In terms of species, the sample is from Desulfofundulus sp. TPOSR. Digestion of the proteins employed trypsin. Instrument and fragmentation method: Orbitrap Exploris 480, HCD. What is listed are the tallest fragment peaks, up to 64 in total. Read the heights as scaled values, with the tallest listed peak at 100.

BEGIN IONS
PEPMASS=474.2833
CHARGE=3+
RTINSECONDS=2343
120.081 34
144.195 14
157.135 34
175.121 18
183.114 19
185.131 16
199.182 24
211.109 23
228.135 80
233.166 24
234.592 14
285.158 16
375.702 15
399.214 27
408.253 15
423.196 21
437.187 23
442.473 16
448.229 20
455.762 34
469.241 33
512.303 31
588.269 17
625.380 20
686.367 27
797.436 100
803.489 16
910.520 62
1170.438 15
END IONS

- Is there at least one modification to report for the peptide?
  No.

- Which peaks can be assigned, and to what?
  [(175.12, "y1 +R"), (399.21, "y3 +HS"), (512.30, "y4 +L"), (625.38, "y5 +I"), (797.44, "y7 +GD"), (910.52, "y8 +I"), (455.76, "y8^2"), (228.14, "b2 +LN"), (211.11, "b2-NH3"), (157.14, "internal-AI-CO"), (185.13, "internal-AI"), (285.16, "internal-NVA")]

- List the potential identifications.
  LNVAIIGDILHSR [very high]

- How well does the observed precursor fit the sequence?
  m/z (calc) = 474.2805; error = +5.8 ppm.

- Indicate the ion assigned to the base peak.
  m/z 797.436 is due to y7, that is, the last 7 residues (GDILHSR), charge 1+.

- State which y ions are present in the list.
  y1, y3, y4, y5, y7 and y8.

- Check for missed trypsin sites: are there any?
  No missed sites.